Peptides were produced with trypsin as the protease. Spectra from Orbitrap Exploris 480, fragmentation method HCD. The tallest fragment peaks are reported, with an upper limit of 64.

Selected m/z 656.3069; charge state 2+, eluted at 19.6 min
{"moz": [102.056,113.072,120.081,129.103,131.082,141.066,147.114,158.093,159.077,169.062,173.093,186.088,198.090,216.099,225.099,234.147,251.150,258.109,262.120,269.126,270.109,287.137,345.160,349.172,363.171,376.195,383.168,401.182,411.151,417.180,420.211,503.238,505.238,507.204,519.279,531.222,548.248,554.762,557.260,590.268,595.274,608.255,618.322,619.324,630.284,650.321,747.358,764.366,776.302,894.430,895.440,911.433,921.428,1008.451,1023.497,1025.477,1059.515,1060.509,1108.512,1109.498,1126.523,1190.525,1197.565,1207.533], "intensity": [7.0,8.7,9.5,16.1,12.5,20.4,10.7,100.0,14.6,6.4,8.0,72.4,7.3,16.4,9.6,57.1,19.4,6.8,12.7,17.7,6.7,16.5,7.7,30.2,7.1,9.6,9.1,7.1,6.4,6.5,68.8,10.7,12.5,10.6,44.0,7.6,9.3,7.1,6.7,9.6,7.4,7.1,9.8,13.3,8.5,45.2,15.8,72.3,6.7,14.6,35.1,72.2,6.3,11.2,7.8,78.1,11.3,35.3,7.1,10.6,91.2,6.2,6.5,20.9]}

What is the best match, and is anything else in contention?
NATNFNMVADSK (0.99)

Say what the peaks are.
ion	m/z
a2	158.093
y10	1126.523
y9	1025.477
b2	186.088
y7	764.366
y8	911.433
y4	420.211
y2	234.147
y6	650.321
y5	519.279
y3	349.172
b3-H2O	269.126
b3	287.137
int. TN	216.099
y1-H2O	129.103
int. NF	262.120
y9-NH3	1008.451
y1	147.114
int. NFNM	507.204
y10-NH3	1109.498
Imm-F	120.081
b5	548.248
b4-H2O	383.168
int. AT	173.093
int. NMV	345.160
b5-NH3	531.222
int. TN-H2O	198.090
b4	401.182
y10-H2O++	554.762
y10-H2O	1108.512
int. TNF	363.171
b7-NH3	776.302
b3-NH3	270.109
y11	1197.565
int. MVAD	417.180
b2-NH3	169.062
Probably co-isolated: SAEQFELESNR, charge 2, m/z 655.31; its peaks: b2 159.077, y3 376.195, y4 505.238, y5 618.322, y7 894.430